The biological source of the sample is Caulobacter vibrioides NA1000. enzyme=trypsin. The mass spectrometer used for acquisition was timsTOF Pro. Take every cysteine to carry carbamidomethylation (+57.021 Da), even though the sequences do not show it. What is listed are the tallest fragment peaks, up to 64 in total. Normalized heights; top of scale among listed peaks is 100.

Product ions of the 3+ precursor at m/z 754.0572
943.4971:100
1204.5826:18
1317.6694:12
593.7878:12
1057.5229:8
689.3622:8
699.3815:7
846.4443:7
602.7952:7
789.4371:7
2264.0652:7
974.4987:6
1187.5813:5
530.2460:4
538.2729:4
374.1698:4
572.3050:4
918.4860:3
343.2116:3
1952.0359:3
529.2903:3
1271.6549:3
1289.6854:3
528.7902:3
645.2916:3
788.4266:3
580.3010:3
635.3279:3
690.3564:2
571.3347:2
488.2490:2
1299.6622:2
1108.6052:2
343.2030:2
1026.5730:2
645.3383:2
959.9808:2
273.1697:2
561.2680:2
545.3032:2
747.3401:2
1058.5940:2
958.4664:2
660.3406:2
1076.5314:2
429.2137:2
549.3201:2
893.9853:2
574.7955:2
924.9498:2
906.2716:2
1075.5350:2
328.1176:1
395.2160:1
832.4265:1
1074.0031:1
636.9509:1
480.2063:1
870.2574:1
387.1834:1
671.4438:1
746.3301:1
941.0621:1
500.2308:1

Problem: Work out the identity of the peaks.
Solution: 343.2116 y3 +APR; 699.3815 y6 +ENL; 846.4443 y7 +F; 943.4971 y8 +P; 528.7902 y9(2+) +I; 429.2137 b4; 689.3622 b6 +IF; 788.4266 b7 +V; 974.4987 b9 +GE; 1075.5350 b10 +T; 538.2729 b10(2+); 1204.5826 b11 +E; 602.7952 b11(2+); 1317.6694 b12 +I; 635.3279 y11-NH3(2+); 1057.5229 b10-H2O; 593.7878 b11-H2O(2+); 1299.6622 b12-H2O; 374.1698 int. PFE; 529.2903 y9(2+) M+1; 1076.5314 b10 M+1

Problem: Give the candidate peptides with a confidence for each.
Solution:
1) KDGQIFVGETEIPFENLAPR: 99%